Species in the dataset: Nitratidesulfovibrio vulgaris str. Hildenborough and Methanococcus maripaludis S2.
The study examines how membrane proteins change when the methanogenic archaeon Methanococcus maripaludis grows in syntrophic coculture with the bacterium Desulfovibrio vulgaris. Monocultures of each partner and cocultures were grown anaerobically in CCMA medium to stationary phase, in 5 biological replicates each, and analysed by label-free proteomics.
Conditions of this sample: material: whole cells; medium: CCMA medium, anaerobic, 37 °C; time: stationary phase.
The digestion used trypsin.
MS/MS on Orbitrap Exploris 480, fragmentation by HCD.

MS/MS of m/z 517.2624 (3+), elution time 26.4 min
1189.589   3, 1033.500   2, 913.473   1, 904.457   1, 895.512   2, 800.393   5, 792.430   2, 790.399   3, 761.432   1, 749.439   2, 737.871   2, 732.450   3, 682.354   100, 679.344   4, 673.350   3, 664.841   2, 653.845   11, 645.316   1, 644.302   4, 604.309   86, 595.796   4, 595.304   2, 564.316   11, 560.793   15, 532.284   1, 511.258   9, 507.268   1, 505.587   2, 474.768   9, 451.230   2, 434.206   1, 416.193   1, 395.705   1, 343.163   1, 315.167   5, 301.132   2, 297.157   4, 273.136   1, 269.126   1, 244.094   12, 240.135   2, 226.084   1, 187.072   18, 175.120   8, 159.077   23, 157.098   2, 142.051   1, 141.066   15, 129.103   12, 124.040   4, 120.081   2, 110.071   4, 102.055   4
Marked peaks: 682.354 (y12++), 604.309 (y10++), 159.077 (a2), 187.072 (b2), 560.793 (y9++), 129.103 (internal GV-CO), 244.094 (b3), 564.316 (y4), 653.845 (y11++), 474.768 (y7++), 511.258 (parent-H2O+++), 175.120 (y1), 315.167 (a4), 102.055 (imm. E), 595.796 (y10-NH3++), 679.344 (y5), 673.350 (y12-H2O++), 451.230 (y3), 792.430 (y6), 120.081 (imm. F), 595.304 (y10-H2O++), 737.871 (y13-H2O++), 157.098 (internal GV), 532.284 (y8++), 226.084 (b3-H2O), 416.193 (internal SGDR), 343.163 (b4), 434.206 (y3-NH3)
Likeliest peptide: GEGVSGDRIDLFER 99%
Molecular formula: C65H104N20O24; Mass error: +7.8 ppm; Explained intensity: 84%; Cleavages seen: 11 of 13; Taxon: Nitratidesulfovibrio vulgaris; Neutral mass: 1548.765 Da; Order not shown by the fragments: G1-E2, F12-E13